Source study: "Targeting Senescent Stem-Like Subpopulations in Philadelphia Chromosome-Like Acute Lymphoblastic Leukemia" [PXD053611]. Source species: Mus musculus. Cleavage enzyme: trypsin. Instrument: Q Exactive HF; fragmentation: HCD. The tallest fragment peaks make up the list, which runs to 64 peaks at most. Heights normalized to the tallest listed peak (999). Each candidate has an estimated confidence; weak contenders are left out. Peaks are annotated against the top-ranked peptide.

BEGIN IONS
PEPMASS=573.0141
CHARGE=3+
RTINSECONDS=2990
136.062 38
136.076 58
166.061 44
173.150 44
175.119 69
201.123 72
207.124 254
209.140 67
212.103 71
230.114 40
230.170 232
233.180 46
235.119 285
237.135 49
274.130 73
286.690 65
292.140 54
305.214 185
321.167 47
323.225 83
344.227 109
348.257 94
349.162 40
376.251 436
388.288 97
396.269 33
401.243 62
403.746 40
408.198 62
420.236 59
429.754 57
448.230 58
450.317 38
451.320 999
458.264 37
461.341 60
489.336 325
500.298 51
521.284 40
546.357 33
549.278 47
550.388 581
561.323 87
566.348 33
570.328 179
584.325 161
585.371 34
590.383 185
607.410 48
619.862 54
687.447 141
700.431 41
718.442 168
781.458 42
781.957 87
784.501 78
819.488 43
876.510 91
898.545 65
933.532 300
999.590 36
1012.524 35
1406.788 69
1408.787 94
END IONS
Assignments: internal-PH-28 = 207.124 | internal-HV-28 = 209.140 | internal-GGP = 212.103 | internal-TQ = 230.114 | internal-PH = 235.119 | internal-HV = 237.135 | internal-GPH = 292.140 | cleaved tag = 305.214 | y3(2+) = 344.227 | a1 = 348.257 | internal-GGPH = 349.162 | b1 = 376.251 | y1 = 451.320 | a2 = 461.341 | b2 = 489.336 | y7(2+) = 500.298 | y2 = 550.388 | b9(2+) = 584.325 | b3 = 590.383 | y3 = 687.447 | b4-18 = 700.431 | b4 = 718.442 | y4 = 784.501 | b5 = 819.488 | b6 = 876.510 | y6 = 898.545 | b7 = 933.532 | y7 = 999.590
Suggested sequence: [TMTpro]-ALTQTGGPHVK[TMTpro], probability 99%
Mods: a TMTpro tag on the N-terminus and a TMTpro tag on K11
Calculated mass: 1716.0179 Da
Mass error: +1.5 ppm
Share of listed intensity explained: 69%
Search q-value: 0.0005
Protein: Filamin-A (Flna, Q8BTM8)
Protein positions: 1284-1294
Observed mass: 1716.020 Da
Order taken from the database: none